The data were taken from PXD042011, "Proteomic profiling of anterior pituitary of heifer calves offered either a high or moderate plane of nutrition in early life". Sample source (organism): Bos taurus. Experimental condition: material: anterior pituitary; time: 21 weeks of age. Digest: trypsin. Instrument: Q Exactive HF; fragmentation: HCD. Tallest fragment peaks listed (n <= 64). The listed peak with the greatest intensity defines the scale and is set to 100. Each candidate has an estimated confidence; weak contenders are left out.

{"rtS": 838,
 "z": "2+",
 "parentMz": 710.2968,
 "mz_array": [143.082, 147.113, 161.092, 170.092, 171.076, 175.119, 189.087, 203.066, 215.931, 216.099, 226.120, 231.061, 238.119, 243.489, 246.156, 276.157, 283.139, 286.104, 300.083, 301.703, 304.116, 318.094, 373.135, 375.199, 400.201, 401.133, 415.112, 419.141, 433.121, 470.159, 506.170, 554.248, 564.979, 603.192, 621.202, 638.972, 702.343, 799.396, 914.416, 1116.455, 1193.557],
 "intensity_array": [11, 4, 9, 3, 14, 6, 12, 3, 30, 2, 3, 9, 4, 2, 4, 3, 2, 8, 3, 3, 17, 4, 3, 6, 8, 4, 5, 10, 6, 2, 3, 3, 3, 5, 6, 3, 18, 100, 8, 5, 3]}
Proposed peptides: {"STDDSDPPTEEAR": "99%"}
Bond coverage: 9 of 12; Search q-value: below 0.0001; Source protein: Microtubule associated protein 1A (MAP1A, A0A3Q1M9Z4); Species: Bos taurus; Precursor neutral mass: 1418.579 Da
Assigned peaks: {"y1": 175.119, "y2": 246.156, "y3": 375.199, "y6": 702.343, "y7": 799.396, "y7^2": 400.201, "y8": 914.416, "b2": 189.087, "b3": 304.116, "b4": 419.141, "b5": 506.170, "b6": 621.202, "b2-H2O": 171.076, "b3-H2O": 286.104, "b4-H2O": 401.133, "b6-H2O": 603.192, "a2": 161.092, "internal DS": 203.066, "internal DD": 231.061, "internal DDS-H2O": 300.083, "internal DDS": 318.094, "internal DDSD": 433.121, "internal PPTEE": 554.248}